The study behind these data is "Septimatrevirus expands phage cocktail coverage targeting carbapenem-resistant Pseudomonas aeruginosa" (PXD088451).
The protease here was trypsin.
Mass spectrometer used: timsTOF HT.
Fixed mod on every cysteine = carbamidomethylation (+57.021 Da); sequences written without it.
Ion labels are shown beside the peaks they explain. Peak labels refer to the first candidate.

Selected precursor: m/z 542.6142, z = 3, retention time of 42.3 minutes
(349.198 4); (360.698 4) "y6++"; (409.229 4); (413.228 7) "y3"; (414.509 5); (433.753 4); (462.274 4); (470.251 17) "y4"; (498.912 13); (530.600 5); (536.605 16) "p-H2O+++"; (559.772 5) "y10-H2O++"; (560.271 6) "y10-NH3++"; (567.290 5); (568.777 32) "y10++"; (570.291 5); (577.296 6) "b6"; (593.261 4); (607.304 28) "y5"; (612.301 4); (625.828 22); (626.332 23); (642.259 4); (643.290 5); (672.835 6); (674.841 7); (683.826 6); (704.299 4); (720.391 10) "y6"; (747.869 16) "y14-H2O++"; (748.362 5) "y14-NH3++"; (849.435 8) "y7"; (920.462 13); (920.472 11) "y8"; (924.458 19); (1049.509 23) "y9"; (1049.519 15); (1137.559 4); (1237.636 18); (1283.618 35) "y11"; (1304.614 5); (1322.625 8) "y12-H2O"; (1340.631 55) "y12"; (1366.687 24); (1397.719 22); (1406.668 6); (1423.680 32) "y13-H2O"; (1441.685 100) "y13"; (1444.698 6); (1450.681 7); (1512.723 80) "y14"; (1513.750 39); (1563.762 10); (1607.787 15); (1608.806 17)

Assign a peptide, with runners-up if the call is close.
IATGFSEAELHGHTR
Certainty: strong, 90%
Likely interfering peptide: IFEANKPMLSHPDK [z=3] - 924.458 is y8; 1237.636 is y11; 1366.687 is y12; 1513.750 is y13